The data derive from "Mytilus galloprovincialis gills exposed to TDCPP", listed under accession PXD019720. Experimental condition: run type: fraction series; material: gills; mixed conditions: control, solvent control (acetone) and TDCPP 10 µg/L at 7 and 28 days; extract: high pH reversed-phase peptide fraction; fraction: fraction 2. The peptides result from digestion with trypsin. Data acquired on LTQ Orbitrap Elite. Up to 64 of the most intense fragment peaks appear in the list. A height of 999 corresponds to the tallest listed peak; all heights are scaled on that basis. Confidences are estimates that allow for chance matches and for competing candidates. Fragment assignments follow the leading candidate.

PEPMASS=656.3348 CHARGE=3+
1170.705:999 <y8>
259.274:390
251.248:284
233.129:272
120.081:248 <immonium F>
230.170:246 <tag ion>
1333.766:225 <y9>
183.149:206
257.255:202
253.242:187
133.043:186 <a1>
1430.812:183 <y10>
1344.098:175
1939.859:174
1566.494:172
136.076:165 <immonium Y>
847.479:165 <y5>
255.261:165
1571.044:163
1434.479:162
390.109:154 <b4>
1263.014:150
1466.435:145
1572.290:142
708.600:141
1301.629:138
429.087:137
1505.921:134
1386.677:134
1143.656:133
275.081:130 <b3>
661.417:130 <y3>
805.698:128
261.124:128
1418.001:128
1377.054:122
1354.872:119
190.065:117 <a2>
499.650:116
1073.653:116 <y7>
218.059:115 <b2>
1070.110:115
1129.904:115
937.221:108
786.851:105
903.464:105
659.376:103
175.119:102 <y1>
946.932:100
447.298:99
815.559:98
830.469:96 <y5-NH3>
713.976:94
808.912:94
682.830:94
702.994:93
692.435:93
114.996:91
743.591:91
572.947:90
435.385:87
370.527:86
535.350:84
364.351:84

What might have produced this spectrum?
C[+57.0215]GGDFPYPIIADK[+229.1629]ER
Confidence: very strong

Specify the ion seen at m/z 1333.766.
The ion y9 gives the peak at m/z 1333.766; it corresponds to the last 9 residues (YPIIADKER), charge 1+.

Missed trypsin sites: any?
n = 1; after K13.